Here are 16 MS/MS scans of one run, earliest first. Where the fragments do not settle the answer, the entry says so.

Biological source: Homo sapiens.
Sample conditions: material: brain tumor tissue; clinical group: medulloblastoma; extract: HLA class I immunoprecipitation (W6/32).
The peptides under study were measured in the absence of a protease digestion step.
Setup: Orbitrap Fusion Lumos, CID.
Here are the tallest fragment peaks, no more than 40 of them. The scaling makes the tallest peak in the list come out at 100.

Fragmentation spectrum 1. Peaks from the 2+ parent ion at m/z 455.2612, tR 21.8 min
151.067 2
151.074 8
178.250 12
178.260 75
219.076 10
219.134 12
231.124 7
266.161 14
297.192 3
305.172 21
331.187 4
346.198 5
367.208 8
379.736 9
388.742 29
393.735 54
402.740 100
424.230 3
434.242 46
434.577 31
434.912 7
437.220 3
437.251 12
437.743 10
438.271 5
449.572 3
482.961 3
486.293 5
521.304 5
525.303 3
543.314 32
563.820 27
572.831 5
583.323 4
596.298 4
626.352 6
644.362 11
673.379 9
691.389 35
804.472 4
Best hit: KHTGPGILS
Estimated confidence: more likely than not, 65%
Runners-up: KHTGPGLLS, less likely, 35%
Interpreted peaks (top candidate):
151.067 2 ?
151.074 8 ?
178.250 12 ?
178.260 75 ?
219.076 10 ?
219.134 12 y2
231.124 7 ?
266.161 14 b2
297.192 3 ?
305.172 21 ?
331.187 4 ?
346.198 5 b7++
367.208 8 b3
379.736 9 ?
388.742 29 ?
393.735 54 b8-H2O++
402.740 100 b8++
424.230 3 b4
434.242 46 ?
434.577 31 ?
434.912 7 ?
437.220 3 ?
437.251 12 ?
437.743 10 ?
438.271 5 ?
449.572 3 ?
482.961 3 ?
486.293 5 y5
521.304 5 ?
525.303 3 y6-H2O
543.314 32 y6
563.820 27 ?
572.831 5 ?
583.323 4 ?
596.298 4 ?
626.352 6 y7-H2O
644.362 11 y7
673.379 9 b7-H2O
691.389 35 b7
804.472 4 b8

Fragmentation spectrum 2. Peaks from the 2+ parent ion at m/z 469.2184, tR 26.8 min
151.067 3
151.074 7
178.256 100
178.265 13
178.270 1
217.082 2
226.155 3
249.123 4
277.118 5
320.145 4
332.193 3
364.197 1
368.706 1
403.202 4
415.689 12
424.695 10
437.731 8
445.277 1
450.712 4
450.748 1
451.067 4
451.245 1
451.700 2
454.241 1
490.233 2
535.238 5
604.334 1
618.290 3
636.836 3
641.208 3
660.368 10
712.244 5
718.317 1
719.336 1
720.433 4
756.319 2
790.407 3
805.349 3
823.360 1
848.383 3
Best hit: AM[Oxidation]LASQTEA
Estimated confidence: highly likely, 90%
Modifications: oxidation on M2; Explained intensity: 9%; Backbone bonds with an ion: 5 of 8
Interpreted peaks:
151.067 3 ?
151.074 7 ?
178.256 100 ?
178.265 13 ?
178.270 1 ?
217.082 2 ?
226.155 3 ?
249.123 4 ?
277.118 5 ?
320.145 4 y3
332.193 3 ?
364.197 1 ?
368.706 1 ?
403.202 4 b4
415.689 12 ?
424.695 10 ?
437.731 8 ?
445.277 1 ?
450.712 4 ?
450.748 1 ?
451.067 4 ?
451.245 1 ?
451.700 2 ?
454.241 1 ?
490.233 2 b5
535.238 5 y5
604.334 1 ?
618.290 3 b6
636.836 3 ?
641.208 3 ?
660.368 10 ?
712.244 5 ?
718.317 1 ?
719.336 1 b7
720.433 4 ?
756.319 2 ?
790.407 3 ?
805.349 3 ?
823.360 1 ?
848.383 3 b8

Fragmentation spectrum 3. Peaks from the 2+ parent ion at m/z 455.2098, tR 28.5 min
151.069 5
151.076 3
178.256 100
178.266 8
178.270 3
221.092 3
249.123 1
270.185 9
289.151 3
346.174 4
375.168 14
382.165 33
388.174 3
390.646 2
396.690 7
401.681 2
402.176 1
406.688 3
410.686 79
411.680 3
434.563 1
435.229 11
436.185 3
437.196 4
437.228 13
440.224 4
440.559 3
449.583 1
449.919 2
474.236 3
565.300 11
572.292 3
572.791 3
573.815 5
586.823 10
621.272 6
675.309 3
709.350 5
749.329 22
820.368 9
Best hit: FTPQM[Oxidation]QAA
Estimated confidence: highly likely, 90%
Modifications: oxidation on M5; Explained intensity: 13%; Backbone bonds with an ion: 6 of 7
Interpreted peaks:
151.069 5 ?
151.076 3 ?
178.256 100 ?
178.266 8 ?
178.270 3 ?
221.092 3 ?
249.123 1 b2
270.185 9 ?
289.151 3 y3
346.174 4 b3
375.168 14 ?
382.165 33 ?
388.174 3 ?
390.646 2 ?
396.690 7 ?
401.681 2 ?
402.176 1 ?
406.688 3 ?
410.686 79 ?
411.680 3 ?
434.563 1 ?
435.229 11 ?
436.185 3 y4
437.196 4 ?
437.228 13 ?
440.224 4 ?
440.559 3 ?
449.583 1 ?
449.919 2 ?
474.236 3 b4
565.300 11 ?
572.292 3 ?
572.791 3 ?
573.815 5 ?
586.823 10 ?
621.272 6 b5
675.309 3 ?
709.350 5 ?
749.329 22 b6
820.368 9 b7

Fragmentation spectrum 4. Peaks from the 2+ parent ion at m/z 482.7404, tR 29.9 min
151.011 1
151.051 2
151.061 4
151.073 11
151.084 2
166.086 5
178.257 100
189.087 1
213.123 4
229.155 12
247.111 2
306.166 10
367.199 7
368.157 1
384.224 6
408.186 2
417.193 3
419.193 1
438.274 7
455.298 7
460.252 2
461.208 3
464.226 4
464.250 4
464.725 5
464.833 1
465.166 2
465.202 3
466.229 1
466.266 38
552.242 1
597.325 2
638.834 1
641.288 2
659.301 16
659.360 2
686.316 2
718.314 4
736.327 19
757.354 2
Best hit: TEHPSPSPL
Estimated confidence: almost certain, 99%
Modifications: none; Explained intensity: 15%; Backbone bonds with an ion: 4 of 8
Interpreted peaks:
151.011 1 ?
151.051 2 ?
151.061 4 ?
151.073 11 ?
151.084 2 ?
166.086 5 ?
178.257 100 ?
189.087 1 ?
213.123 4 ?
229.155 12 y2
247.111 2 ?
306.166 10 ?
367.199 7 ?
368.157 1 b3
384.224 6 ?
408.186 2 b8-H2O++
417.193 3 b8++
419.193 1 ?
438.274 7 ?
455.298 7 ?
460.252 2 ?
461.208 3 ?
464.226 4 ?
464.250 4 ?
464.725 5 ?
464.833 1 ?
465.166 2 ?
465.202 3 ?
466.229 1 ?
466.266 38 ?
552.242 1 b5
597.325 2 y6
638.834 1 ?
641.288 2 ?
659.301 16 ?
659.360 2 ?
686.316 2 ?
718.314 4 b7-H2O
736.327 19 b7
757.354 2 ?

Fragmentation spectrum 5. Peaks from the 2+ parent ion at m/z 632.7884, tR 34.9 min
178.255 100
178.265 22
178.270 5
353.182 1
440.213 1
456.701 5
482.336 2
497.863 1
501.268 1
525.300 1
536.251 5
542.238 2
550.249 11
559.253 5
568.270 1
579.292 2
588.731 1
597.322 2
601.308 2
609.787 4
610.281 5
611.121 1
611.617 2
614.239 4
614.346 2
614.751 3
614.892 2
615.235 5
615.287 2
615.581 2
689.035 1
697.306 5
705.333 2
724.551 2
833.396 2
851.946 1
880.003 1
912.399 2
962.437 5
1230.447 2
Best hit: [Gln->pyro-Glu]-QQISQHQEHF
Estimated confidence: almost certain, 99%
Modifications: cyclisation to pyroglutamate on the N-terminus; Explained intensity: 16%; Backbone bonds with an ion: 7 of 9
Interpreted peaks:
178.255 100 ?
178.265 22 ?
178.270 5 ?
353.182 1 b3
440.213 1 b4
456.701 5 y7++
482.336 2 ?
497.863 1 ?
501.268 1 ?
525.300 1 ?
536.251 5 ?
542.238 2 y4-H2O
550.249 11 b9++
559.253 5 ?
568.270 1 b5
579.292 2 ?
588.731 1 ?
597.322 2 ?
601.308 2 ?
609.787 4 ?
610.281 5 ?
611.121 1 ?
611.617 2 ?
614.239 4 ?
614.346 2 ?
614.751 3 ?
614.892 2 ?
615.235 5 ?
615.287 2 ?
615.581 2 ?
689.035 1 ?
697.306 5 y5
705.333 2 b6
724.551 2 ?
833.396 2 b7
851.946 1 ?
880.003 1 ?
912.399 2 y7
962.437 5 b8
1230.447 2 ?

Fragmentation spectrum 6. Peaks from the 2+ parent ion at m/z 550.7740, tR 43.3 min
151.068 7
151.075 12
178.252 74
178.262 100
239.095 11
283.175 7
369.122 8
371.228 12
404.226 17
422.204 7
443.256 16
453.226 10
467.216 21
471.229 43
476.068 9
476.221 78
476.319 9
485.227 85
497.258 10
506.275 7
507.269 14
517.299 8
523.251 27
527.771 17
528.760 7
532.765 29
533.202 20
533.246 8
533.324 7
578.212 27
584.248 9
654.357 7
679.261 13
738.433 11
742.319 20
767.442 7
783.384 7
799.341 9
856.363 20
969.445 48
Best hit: GEM[Oxidation]LHGTGGLL
Estimated confidence: almost certain, 99%
Modifications: oxidation on M3; Explained intensity: 34%; Backbone bonds with an ion: 7 of 10
Interpreted peaks:
151.068 7 ?
151.075 12 ?
178.252 74 ?
178.262 100 ?
239.095 11 ?
283.175 7 ?
369.122 8 ?
371.228 12 ?
404.226 17 ?
422.204 7 ?
443.256 16 ?
453.226 10 ?
467.216 21 ?
471.229 43 ?
476.068 9 ?
476.221 78 b10-H2O++
476.319 9 ?
485.227 85 b10++
497.258 10 ?
506.275 7 ?
507.269 14 ?
517.299 8 y6
523.251 27 ?
527.771 17 ?
528.760 7 ?
532.765 29 ?
533.202 20 ?
533.246 8 ?
533.324 7 ?
578.212 27 ?
584.248 9 b5
654.357 7 y7
679.261 13 ?
738.433 11 ?
742.319 20 b7
767.442 7 y8
783.384 7 ?
799.341 9 b8
856.363 20 b9
969.445 48 b10

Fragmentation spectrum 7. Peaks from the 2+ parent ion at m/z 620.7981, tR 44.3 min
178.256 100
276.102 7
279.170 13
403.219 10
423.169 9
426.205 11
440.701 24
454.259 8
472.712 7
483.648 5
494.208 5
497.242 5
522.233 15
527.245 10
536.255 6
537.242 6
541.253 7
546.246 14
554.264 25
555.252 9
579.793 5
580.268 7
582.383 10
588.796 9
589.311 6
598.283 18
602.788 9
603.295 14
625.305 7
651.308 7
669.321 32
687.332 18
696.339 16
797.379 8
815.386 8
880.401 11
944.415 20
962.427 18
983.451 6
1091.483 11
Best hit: EKGTEAAGAM[Oxidation]FL
Estimated confidence: almost certain, 99%
Modifications: oxidation on M10; Explained intensity: 53%; Backbone bonds with an ion: 8 of 11
Interpreted peaks:
178.256 100 ?
276.102 7 GAM[Oxidation] internal
279.170 13 y2
403.219 10 ?
423.169 9 GAM[Oxidation]F internal
426.205 11 y3
440.701 24 ?
454.259 8 ?
472.712 7 b10-H2O++
483.648 5 ?
494.208 5 ?
497.242 5 y4
522.233 15 ?
527.245 10 b5-H2O
536.255 6 ?
537.242 6 ?
541.253 7 ?
546.246 14 b11-H2O++
554.264 25 y5
555.252 9 b11++
579.793 5 ?
580.268 7 ?
582.383 10 ?
588.796 9 precursor-CH4SO++
589.311 6 ?
598.283 18 b6-H2O
602.788 9 ?
603.295 14 ?
625.305 7 y6
651.308 7 ?
669.321 32 b7-H2O
687.332 18 b7
696.339 16 y7
797.379 8 b9-H2O
815.386 8 b9
880.401 11 ?
944.415 20 b10-H2O
962.427 18 b10
983.451 6 y10
1091.483 11 b11-H2O

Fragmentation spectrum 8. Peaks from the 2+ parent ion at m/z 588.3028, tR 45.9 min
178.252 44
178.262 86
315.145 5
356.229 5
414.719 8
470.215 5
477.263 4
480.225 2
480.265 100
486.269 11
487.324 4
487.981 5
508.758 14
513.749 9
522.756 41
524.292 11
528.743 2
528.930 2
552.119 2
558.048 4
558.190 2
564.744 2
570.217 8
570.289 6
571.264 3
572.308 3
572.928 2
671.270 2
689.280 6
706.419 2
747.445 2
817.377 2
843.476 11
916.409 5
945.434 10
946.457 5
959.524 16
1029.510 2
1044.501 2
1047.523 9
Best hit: SEPDM[Oxidation]IKQVL
Estimated confidence: almost certain, 99%
Modifications: oxidation on M5; Explained intensity: 44%; Backbone bonds with an ion: 6 of 9
Interpreted peaks:
178.252 44 ?
178.262 86 ?
315.145 5 ?
356.229 5 KQV internal
414.719 8 ?
470.215 5 ?
477.263 4 ?
480.225 2 ?
480.265 100 y8++
486.269 11 ?
487.324 4 y4
487.981 5 ?
508.758 14 ?
513.749 9 b9-H2O++
522.756 41 b9++
524.292 11 ?
528.743 2 ?
528.930 2 ?
552.119 2 ?
558.048 4 ?
558.190 2 b5-H2O
564.744 2 ?
570.217 8 ?
570.289 6 ?
571.264 3 ?
572.308 3 ?
572.928 2 ?
671.270 2 b6-H2O
689.280 6 b6
706.419 2 ?
747.445 2 y6
817.377 2 b7
843.476 11 ?
916.409 5 ?
945.434 10 b8
946.457 5 ?
959.524 16 y8
1029.510 2 ?
1044.501 2 b9
1047.523 9 ?

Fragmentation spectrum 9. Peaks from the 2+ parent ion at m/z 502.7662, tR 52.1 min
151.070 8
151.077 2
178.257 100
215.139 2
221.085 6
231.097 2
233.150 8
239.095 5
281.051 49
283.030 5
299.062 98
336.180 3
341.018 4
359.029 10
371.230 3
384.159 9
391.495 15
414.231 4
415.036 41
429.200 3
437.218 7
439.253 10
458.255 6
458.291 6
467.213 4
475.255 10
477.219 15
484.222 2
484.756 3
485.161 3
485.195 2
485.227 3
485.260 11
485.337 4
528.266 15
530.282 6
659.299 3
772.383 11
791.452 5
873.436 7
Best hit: TEVSNQITL
Estimated confidence: highly likely, 90%
Modifications: none; Explained intensity: 6%; Backbone bonds with an ion: 4 of 8
Interpreted peaks:
151.070 8 ?
151.077 2 ?
178.257 100 ?
215.139 2 y2-H2O
221.085 6 ?
231.097 2 b2
233.150 8 y2
239.095 5 ?
281.051 49 ?
283.030 5 ?
299.062 98 ?
336.180 3 ?
341.018 4 ?
359.029 10 ?
371.230 3 ?
384.159 9 ?
391.495 15 ?
414.231 4 ?
415.036 41 ?
429.200 3 ?
437.218 7 ?
439.253 10 ?
458.255 6 ?
458.291 6 ?
467.213 4 ?
475.255 10 ?
477.219 15 ?
484.222 2 ?
484.756 3 ?
485.161 3 ?
485.195 2 ?
485.227 3 ?
485.260 11 ?
485.337 4 ?
528.266 15 ?
530.282 6 ?
659.299 3 b6
772.383 11 b7
791.452 5 ?
873.436 7 b8

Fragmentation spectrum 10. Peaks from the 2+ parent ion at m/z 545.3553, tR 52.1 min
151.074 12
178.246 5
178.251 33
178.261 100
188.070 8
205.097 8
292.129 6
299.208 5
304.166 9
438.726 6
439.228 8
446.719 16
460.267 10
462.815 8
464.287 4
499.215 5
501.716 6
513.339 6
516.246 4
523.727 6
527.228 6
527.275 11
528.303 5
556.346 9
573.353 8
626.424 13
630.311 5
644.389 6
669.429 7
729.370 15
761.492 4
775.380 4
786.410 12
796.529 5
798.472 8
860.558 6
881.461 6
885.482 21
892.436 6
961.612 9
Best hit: KTVALIKAVF
Estimated confidence: highly likely, 90%
Modifications: none; Explained intensity: 12%; Backbone bonds with an ion: 6 of 9
Interpreted peaks:
151.074 12 ?
178.246 5 ?
178.251 33 ?
178.261 100 ?
188.070 8 ?
205.097 8 ?
292.129 6 ?
299.208 5 ?
304.166 9 ?
438.726 6 ?
439.228 8 ?
446.719 16 ?
460.267 10 ?
462.815 8 b9++
464.287 4 y4
499.215 5 ?
501.716 6 ?
513.339 6 b5
516.246 4 ?
523.727 6 ?
527.228 6 ?
527.275 11 ?
528.303 5 ?
556.346 9 ?
573.353 8 ?
626.424 13 b6
630.311 5 ?
644.389 6 ?
669.429 7 ?
729.370 15 ?
761.492 4 y7
775.380 4 ?
786.410 12 ?
796.529 5 ?
798.472 8 ?
860.558 6 y8
881.461 6 ?
885.482 21 ?
892.436 6 ?
961.612 9 y9
Another precursor seems to contribute: SATDAAIRVW, charge 2, m/z 545.29; its peaks: 205.097 -> y1, 304.166 -> y2, 460.267 -> y3, 573.353 -> y4, 630.311 -> b7, 644.389 -> y5, 786.410 -> b8, 885.482 -> b9

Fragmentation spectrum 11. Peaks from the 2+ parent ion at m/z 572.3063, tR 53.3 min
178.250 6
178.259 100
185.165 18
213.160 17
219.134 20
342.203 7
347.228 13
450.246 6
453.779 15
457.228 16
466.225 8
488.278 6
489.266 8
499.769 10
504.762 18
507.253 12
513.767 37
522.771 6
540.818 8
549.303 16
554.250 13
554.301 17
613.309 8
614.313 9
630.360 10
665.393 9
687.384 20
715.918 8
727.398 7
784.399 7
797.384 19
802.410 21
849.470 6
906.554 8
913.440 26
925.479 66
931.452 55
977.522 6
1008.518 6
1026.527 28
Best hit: VLEDGPWKTV
Estimated confidence: almost certain, 99%
Modifications: none; Explained intensity: 60%; Backbone bonds with an ion: 8 of 9
Interpreted peaks:
178.250 6 ?
178.259 100 ?
185.165 18 a2
213.160 17 b2
219.134 20 y2
342.203 7 b3
347.228 13 y3
450.246 6 ?
453.779 15 ?
457.228 16 b4
466.225 8 y8++
488.278 6 ?
489.266 8 ?
499.769 10 ?
504.762 18 b9-H2O++
507.253 12 ?
513.767 37 b9++
522.771 6 y9++
540.818 8 ?
549.303 16 ?
554.250 13 ?
554.301 17 ?
613.309 8 ?
614.313 9 ?
630.360 10 y5
665.393 9 ?
687.384 20 y6
715.918 8 ?
727.398 7 ?
784.399 7 y7-H2O
797.384 19 b7
802.410 21 y7
849.470 6 ?
906.554 8 ?
913.440 26 y8-H2O
925.479 66 b8
931.452 55 y8
977.522 6 ?
1008.518 6 b9-H2O
1026.527 28 b9

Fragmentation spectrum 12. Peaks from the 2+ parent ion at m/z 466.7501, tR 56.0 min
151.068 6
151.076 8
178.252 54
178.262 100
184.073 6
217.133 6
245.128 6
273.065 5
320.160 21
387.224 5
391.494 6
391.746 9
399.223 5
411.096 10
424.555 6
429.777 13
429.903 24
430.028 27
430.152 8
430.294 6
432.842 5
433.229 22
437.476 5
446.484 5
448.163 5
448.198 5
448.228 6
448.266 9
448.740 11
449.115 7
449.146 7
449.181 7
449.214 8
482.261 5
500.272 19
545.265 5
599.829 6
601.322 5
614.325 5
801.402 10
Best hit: VDIATTEAL
Estimated confidence: highly likely, 85%
Runners-up: other, less likely, 15%
Modifications: none; Explained intensity: 14%; Backbone bonds with an ion: 4 of 8
Interpreted peaks:
151.068 6 ?
151.076 8 ?
178.252 54 ?
178.262 100 ?
184.073 6 ?
217.133 6 ?
245.128 6 ?
273.065 5 ?
320.160 21 ?
387.224 5 ?
391.494 6 ?
391.746 9 ?
399.223 5 b4
411.096 10 ?
424.555 6 ?
429.777 13 ?
429.903 24 ?
430.028 27 ?
430.152 8 ?
430.294 6 ?
432.842 5 ?
433.229 22 y4
437.476 5 ?
446.484 5 ?
448.163 5 ?
448.198 5 ?
448.228 6 ?
448.266 9 ?
448.740 11 ?
449.115 7 ?
449.146 7 ?
449.181 7 ?
449.214 8 ?
482.261 5 b5-H2O
500.272 19 b5
545.265 5 ?
599.829 6 ?
601.322 5 b6
614.325 5 ?
801.402 10 b8

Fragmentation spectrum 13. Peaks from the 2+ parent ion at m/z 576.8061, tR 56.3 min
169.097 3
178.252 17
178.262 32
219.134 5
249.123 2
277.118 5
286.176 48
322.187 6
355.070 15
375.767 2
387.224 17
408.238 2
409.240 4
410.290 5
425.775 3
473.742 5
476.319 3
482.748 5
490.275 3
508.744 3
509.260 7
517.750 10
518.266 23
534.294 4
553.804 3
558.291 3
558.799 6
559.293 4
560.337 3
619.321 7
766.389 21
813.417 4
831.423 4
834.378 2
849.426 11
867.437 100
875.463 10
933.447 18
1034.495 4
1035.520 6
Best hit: AHLPAEFTPAV
Estimated confidence: almost certain, 99%
Modifications: none; Explained intensity: 64%; Backbone bonds with an ion: 7 of 10
Interpreted peaks:
169.097 3 PA internal
178.252 17 ?
178.262 32 ?
219.134 5 ?
249.123 2 FT internal
277.118 5 ?
286.176 48 y3
322.187 6 b3
355.070 15 ?
375.767 2 ?
387.224 17 y4
408.238 2 ?
409.240 4 ?
410.290 5 ?
425.775 3 ?
473.742 5 b9-H2O++
476.319 3 ?
482.748 5 b9++
490.275 3 b5
508.744 3 ?
509.260 7 b10-H2O++
517.750 10 ?
518.266 23 b10++
534.294 4 y5
553.804 3 ?
558.291 3 ?
558.799 6 ?
559.293 4 ?
560.337 3 ?
619.321 7 b6
766.389 21 b7
813.417 4 y8-H2O
831.423 4 y8
834.378 2 ?
849.426 11 b8-H2O
867.437 100 b8
875.463 10 ?
933.447 18 ?
1034.495 4 ?
1035.520 6 b10
Another precursor seems to contribute: FEWENKVTV, charge 2, m/z 576.29; its peaks: 219.134 -> y2, 277.118 -> b2, 560.337 -> y5, 834.378 -> b6, 875.463 -> y7, 933.447 -> b7, 1034.495 -> b8

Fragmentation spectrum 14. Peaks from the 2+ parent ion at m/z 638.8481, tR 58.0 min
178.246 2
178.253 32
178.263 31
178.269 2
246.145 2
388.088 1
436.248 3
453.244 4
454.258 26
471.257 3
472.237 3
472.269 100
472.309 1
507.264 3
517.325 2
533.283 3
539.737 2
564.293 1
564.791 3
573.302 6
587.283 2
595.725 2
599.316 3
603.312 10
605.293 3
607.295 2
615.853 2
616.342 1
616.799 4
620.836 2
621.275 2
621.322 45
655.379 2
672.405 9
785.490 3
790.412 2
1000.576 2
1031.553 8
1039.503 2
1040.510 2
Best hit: FEGSALGKQLNL
Estimated confidence: highly likely, 90%
Modifications: none; Explained intensity: 13%; Backbone bonds with an ion: 6 of 11
Interpreted peaks:
178.246 2 ?
178.253 32 ?
178.263 31 ?
178.269 2 ?
246.145 2 y2
388.088 1 ?
436.248 3 ?
453.244 4 ?
454.258 26 ?
471.257 3 ?
472.237 3 ?
472.269 100 ?
472.309 1 ?
507.264 3 ?
517.325 2 ?
533.283 3 ?
539.737 2 ?
564.293 1 b11-H2O++
564.791 3 b11-NH3++
573.302 6 b11++
587.283 2 b6-H2O
595.725 2 ?
599.316 3 ?
603.312 10 ?
605.293 3 b6
607.295 2 ?
615.853 2 ?
616.342 1 ?
616.799 4 ?
620.836 2 ?
621.275 2 ?
621.322 45 ?
655.379 2 y6-NH3
672.405 9 y6
785.490 3 y7
790.412 2 b8
1000.576 2 y10
1031.553 8 b10
1039.503 2 ?
1040.510 2 ?

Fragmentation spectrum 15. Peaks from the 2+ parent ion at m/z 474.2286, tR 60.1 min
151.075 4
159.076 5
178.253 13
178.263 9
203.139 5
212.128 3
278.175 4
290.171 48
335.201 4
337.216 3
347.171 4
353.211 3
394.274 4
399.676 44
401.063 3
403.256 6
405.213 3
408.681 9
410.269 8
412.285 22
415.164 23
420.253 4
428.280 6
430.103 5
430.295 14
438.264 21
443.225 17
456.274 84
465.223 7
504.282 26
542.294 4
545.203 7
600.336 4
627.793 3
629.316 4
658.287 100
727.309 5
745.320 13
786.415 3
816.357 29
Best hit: DM[Oxidation]PNALSAL
Estimated confidence: almost certain, 98%
Modifications: oxidation on M2; Explained intensity: 39%; Backbone bonds with an ion: 4 of 8
Interpreted peaks:
151.075 4 ?
159.076 5 SA internal
178.253 13 ?
178.263 9 ?
203.139 5 y2
212.128 3 ?
278.175 4 ?
290.171 48 y3
335.201 4 ?
337.216 3 ?
347.171 4 ?
353.211 3 ?
394.274 4 ?
399.676 44 ?
401.063 3 ?
403.256 6 y4
405.213 3 ?
408.681 9 ?
410.269 8 ?
412.285 22 ?
415.164 23 ?
420.253 4 ?
428.280 6 ?
430.103 5 ?
430.295 14 ?
438.264 21 ?
443.225 17 ?
456.274 84 ?
465.223 7 precursor-H2O++
504.282 26 ?
542.294 4 ?
545.203 7 b5
600.336 4 ?
627.793 3 ?
629.316 4 ?
658.287 100 b6
727.309 5 b7-H2O
745.320 13 b7
786.415 3 ?
816.357 29 b8

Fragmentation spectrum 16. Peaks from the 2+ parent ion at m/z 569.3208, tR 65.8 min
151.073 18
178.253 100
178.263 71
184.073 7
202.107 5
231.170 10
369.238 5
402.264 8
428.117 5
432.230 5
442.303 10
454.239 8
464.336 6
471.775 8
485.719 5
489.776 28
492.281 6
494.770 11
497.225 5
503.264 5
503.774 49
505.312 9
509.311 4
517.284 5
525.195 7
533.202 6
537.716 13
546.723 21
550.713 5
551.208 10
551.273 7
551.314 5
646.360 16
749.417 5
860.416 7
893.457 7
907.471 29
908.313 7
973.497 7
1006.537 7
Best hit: KM[Oxidation]LSGIGGFVL
Estimated confidence: highly likely, 90%
Modifications: oxidation on M2; Explained intensity: 26%; Backbone bonds with an ion: 4 of 10
Interpreted peaks:
151.073 18 ?
178.253 100 ?
178.263 71 ?
184.073 7 ?
202.107 5 ?
231.170 10 y2
369.238 5 ?
402.264 8 ?
428.117 5 ?
432.230 5 ?
442.303 10 ?
454.239 8 b9++
464.336 6 ?
471.775 8 ?
485.719 5 ?
489.776 28 ?
492.281 6 y5
494.770 11 b10-H2O++
497.225 5 ?
503.264 5 ?
503.774 49 b10++
505.312 9 ?
509.311 4 ?
517.284 5 ?
525.195 7 ?
533.202 6 ?
537.716 13 ?
546.723 21 ?
550.713 5 ?
551.208 10 ?
551.273 7 ?
551.314 5 ?
646.360 16 b6
749.417 5 y8
860.416 7 ?
893.457 7 ?
907.471 29 b9
908.313 7 ?
973.497 7 ?
1006.537 7 b10